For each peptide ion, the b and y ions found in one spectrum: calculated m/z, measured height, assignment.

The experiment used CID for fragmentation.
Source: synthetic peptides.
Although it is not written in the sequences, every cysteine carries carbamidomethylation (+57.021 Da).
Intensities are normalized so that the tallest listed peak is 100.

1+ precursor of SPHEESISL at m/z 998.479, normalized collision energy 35
451.194	1	b4
580.236	4	b5
667.268	5	b6
677.335	2	y6
780.352	27	b7
814.394	100	y7
867.384	15	b8

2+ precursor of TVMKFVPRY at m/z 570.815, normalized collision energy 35
201.123	9	b2
332.164	4	b3
338.182	2	y2
405.237	13	y6^2+
435.235	28	y3
460.259	4	b4
470.757	56	y7^2+
480.278	9	b8^2+
520.292	6	y8^2+
534.303	30	y4
607.327	10	b5
681.372	100	y5
706.396	11	b6
809.467	25	y6
940.507	22	y7

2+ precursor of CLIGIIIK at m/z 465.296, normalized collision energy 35
147.113	3	y1
260.197	3	y2
274.122	34	b2
328.739	2	y6^2+
373.281	12	y3
387.206	23	b3
444.228	2	b4
486.365	2	y4
543.386	57	y5
557.312	5	b5
656.471	100	y6
670.396	5	b6
769.555	2	y7
783.480	5	b7

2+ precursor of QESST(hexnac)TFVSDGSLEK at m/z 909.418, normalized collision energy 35
258.108	1	b2
276.155	2	y2
345.140	2	b3
389.239	4	y3
432.173	2	b4
476.271	4	y4
533.293	26	y5
648.320	18	y6
735.352	100	y7
736.300	20	b5
737.351	1	y12^2+
834.420	55	y8
845.389	8	y14^2+
981.489	49	y9
1082.536	34	y10
1083.484	12	b8
1285.543	7	b10
1386.663	2	y11
1473.696	2	y12
1560.728	8	y13

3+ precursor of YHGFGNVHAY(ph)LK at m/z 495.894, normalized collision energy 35
301.130	43	b2
356.165	11	y5^2+
358.151	3	b3
405.699	1	y6^2+
456.709	5	b8^2+
462.721	2	y7^2+
503.227	3	y3
564.766	7	y9^2+
574.264	13	y4
593.276	100	y10^2+
613.743	4	b10^2+
661.806	6	y11^2+
670.285	6	b11^2+
676.284	2	b6
711.323	7	y5
775.352	6	b7
981.455	1	y8

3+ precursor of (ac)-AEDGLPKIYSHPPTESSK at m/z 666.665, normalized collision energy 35
243.098	3	b2
321.177	4	y3
324.664	2	y6^2+
358.124	5	b3
373.190	27	y7^2+
415.146	26	b4
441.719	3	y8^2+
485.235	2	y9^2+
528.230	5	b5
551.267	2	y5
566.767	5	y10^2+
623.309	18	y11^2+
627.312	16	b11^2+
648.320	20	y6
687.357	3	y12^2+
724.364	1	b13^2+
735.883	100	y13^2+
745.373	76	y7
792.425	6	y14^2+
820.936	29	y15^2+
839.410	11	b15^2+
866.462	4	b8
878.449	30	y16^2+
882.432	4	y8
882.926	2	b16^2+
926.442	3	b17^2+
942.971	6	y17^2+
969.464	3	y9
1029.525	3	b9
1116.557	3	b10
1132.527	3	y10
1245.611	1	y11
1253.616	10	b11

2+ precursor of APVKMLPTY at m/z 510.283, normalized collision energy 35
169.097	4	b2
182.081	17	y1
198.634	8	b4^2+
268.166	4	b3
283.129	9	y2
369.223	5	b7^2+
380.182	87	y3
396.261	7	b4
419.746	29	b8^2+
426.238	1	y7^2+
474.765	48	y8^2+
493.266	8	y4
527.301	5	b5
624.306	2	y5
640.385	100	b6
737.438	8	b7
752.401	11	y6
838.486	40	b8
851.470	14	y7

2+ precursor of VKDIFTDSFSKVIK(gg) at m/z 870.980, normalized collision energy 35
261.156	34	y1
343.198	10	b3
374.240	45	y2
410.216	5	b7^2+
453.732	4	b8^2+
456.282	12	b4
461.771	1	y7^2+
473.308	13	y3
519.285	2	y8^2+
527.266	2	b9^2+
569.809	2	y9^2+
570.782	5	b10^2+
601.403	26	y4
603.350	15	b5
634.830	5	b11^2+
643.343	6	y10^2+
684.364	8	b12^2+
688.435	26	y5
699.885	7	y11^2+
704.398	10	b6
740.906	24	b13^2+
757.398	23	y12^2+
819.425	43	b7
821.446	16	y13^2+
835.504	37	y6
906.457	7	b8
922.536	48	y7
1037.563	25	y8
1053.525	17	b9
1138.610	50	y9
1140.557	58	b10
1268.652	24	b11
1285.679	54	y10
1367.721	45	b12
1398.763	11	y11
1480.805	100	b13
1513.790	17	y12

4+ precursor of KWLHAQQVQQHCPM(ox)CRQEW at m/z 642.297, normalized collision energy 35
205.097	2	y1
283.166	2	b4^2+
298.164	4	b7^3+
309.653	1	y4^2+
318.684	3	b5^2+
373.873	10	b9^3+
382.714	10	b6^2+
428.266	1	b3
446.743	6	b7^2+
462.198	10	y3
463.186	2	y6^2+
496.277	9	b8^2+
511.713	17	y7^2+
515.589	20	b12^3+
547.940	4	b13^3+
560.307	4	b9^2+
565.325	11	b4
591.728	41	y8^2+
596.952	3	b14^3+
601.589	2	y13^3+
618.299	10	y4
624.336	8	b10^2+
636.362	2	b5
660.258	4	y9^2+
667.954	4	y15^3+
692.865	19	b11^2+
702.329	4	b16^3+
713.640	24	y16^3+
724.287	5	y10^2+
745.016	11	b17^3+
751.335	5	y17^3+
764.420	7	b6
772.881	12	b12^2+
778.330	5	y5
788.316	28	y11^2+
813.362	100	y18^3+
837.850	28	y12^2+
892.479	4	b7
894.925	7	b14^2+
901.880	21	y13^2+
925.365	2	y6
965.909	4	y14^2+
974.940	1	b15^2+
991.547	2	b8
1001.427	8	y15^2+
1022.418	24	y7
1069.957	4	y16^2+
1119.606	1	b9
1182.449	4	y8

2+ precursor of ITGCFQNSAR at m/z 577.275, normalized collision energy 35
175.119	3	y1
215.139	19	b2
246.156	7	y2
272.160	1	b3
333.188	13	y3
361.683	2	y6^2+
432.191	9	b4
441.698	8	y7^2+
447.231	28	y4
470.209	33	y8^2+
520.733	72	y9^2+
707.318	9	b6
722.358	48	y6
821.361	4	b7
882.389	12	y7
908.393	2	b8
939.410	100	y8
979.430	3	b9
1040.458	9	y9

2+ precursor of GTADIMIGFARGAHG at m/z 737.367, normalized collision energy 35
213.098	1	y2
341.157	4	y4
345.140	5	b4
386.696	2	y8^2+
443.238	2	y9^2+
458.225	10	b5
497.258	9	y5
508.758	9	y10^2+
565.300	30	y11^2+
567.292	2	b11^2+
568.295	18	y6
589.265	10	b6
595.803	3	b12^2+
622.814	9	y12^2+
631.322	6	b13^2+
658.332	13	y13^2+
699.851	41	b14^2+
702.349	11	b7
708.856	100	y14^2+
715.363	25	y7
759.371	3	b8
772.385	87	y8
885.469	43	y9
906.439	4	b9
977.476	2	b10
1016.509	39	y10
1129.594	6	y11
1133.577	10	b11
1190.599	2	b12
1244.620	3	y12
1261.636	29	b13

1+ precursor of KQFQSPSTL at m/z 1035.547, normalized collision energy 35
404.229	13	b3
417.234	49	y4
504.266	34	y5
532.288	16	b4
619.320	100	b5
632.325	16	y6
716.373	12	b6
779.393	33	y7
803.405	34	b7
904.452	88	b8
907.452	25	y8

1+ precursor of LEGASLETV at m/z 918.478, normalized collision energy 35
300.155	8	b3
348.177	3	y3
371.193	5	b4
458.225	28	b5
461.261	4	y4
548.293	9	y5
571.309	49	b6
619.330	8	y6
676.351	32	y7
700.351	100	b7
801.399	90	b8
805.394	5	y8